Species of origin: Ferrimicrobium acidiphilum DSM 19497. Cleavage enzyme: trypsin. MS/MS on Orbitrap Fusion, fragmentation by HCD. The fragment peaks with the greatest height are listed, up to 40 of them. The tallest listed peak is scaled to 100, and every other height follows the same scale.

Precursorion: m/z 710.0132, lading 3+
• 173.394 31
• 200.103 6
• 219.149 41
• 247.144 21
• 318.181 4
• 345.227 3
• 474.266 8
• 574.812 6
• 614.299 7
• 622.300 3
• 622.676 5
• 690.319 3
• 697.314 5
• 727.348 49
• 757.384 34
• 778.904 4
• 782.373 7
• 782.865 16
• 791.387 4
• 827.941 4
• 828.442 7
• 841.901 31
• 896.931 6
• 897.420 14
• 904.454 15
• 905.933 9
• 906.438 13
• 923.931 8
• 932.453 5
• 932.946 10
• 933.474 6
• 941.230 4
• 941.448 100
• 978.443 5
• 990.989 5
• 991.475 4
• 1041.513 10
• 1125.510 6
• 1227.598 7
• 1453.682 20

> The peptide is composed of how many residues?
It contains 18 residues.

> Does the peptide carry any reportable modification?
No.

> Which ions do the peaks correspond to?
y16(2+) 941.448
y12(2+) 727.348
a2 219.149
y7 757.384
y14(2+) 841.901
b2 247.144
y12 1453.682
y13-NH3(2+) 782.865
y8 904.454
y15-NH3(2+) 897.420
y15(2+) isotope 906.438
y9 1041.513
y16-NH3(2+) 932.946
y15(2+) 905.933
y4 474.266
y13-H2O(2+) 782.373
y10(2+) 614.299
y10 1227.598
int. AQ 200.103
y15-H2O(2+) 896.931
int. PEWHF 697.314
y16-H2O(2+) 932.453
y17(2+) 990.989
b3 318.181
y13(2+) 791.387
y3 345.227

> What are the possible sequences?
FVAQTQPEWHFPADEGLR
Match confidence: secure
Close rivals: nothing close